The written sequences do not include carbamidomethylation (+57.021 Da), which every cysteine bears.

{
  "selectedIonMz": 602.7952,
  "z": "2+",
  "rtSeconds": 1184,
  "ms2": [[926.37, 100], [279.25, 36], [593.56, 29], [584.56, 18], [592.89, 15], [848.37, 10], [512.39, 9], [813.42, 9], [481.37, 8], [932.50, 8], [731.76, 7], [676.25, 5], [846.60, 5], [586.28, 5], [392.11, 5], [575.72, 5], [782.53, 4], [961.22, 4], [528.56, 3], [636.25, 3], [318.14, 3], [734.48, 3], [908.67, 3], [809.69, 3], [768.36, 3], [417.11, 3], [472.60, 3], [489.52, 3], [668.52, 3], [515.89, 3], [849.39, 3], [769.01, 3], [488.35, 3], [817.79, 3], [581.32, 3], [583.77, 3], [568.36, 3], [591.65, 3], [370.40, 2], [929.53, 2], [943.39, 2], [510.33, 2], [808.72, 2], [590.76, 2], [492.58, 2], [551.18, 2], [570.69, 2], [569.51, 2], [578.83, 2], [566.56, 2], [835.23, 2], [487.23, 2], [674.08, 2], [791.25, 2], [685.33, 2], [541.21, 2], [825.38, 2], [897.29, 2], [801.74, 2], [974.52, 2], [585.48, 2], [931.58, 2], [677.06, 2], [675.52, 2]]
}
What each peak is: {"279.25": "y2", "370.40": "b4", "392.11": "y3", "512.39": "b10++", "593.56": "p-H2O++", "813.42": "b8", "926.37": "b9", "932.50": "y8"}
Proposed sequence: GSKPDEAQIPY (almost certain)
Modifications: none; Formula: C53H81N13O19; Precursor error: -1.1 ppm; Share of listed intensity explained: 50%; Backbone bonds with an ion: 5 of 10; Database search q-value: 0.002; Cleavage: one end was not made by the enzyme; Stretches of unproven order: G1-K3, D5-Q8

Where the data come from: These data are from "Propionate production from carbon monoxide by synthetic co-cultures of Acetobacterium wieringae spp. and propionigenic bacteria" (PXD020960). The study's record names Acetobacterium wieringae and Anaerotignum neopropionicum DSM 3847. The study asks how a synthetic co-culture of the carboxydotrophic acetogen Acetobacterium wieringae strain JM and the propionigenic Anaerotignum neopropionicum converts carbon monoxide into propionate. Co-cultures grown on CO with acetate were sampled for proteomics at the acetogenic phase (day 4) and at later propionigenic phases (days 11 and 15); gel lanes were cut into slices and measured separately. Sample conditions: strain: Acetobacterium wieringae strain JM + Anaerotignum neopropionicum DSM 3847; material: cell pellet; treatment: carbon monoxide with 20 mM acetate; medium: basal medium with 1 mM formate, 0.1 g/L yeast extract, 20 mM acetate, CO/N2/CO2 (50:30:20) headspace; time: day 4; extract: SDS lysate, in-gel trypsin digest; fraction: gel slice 2. Peptides were produced with trypsin as the protease. Setup: LTQ Orbitrap, CID. Fragment tolerance: 0.5 m/z.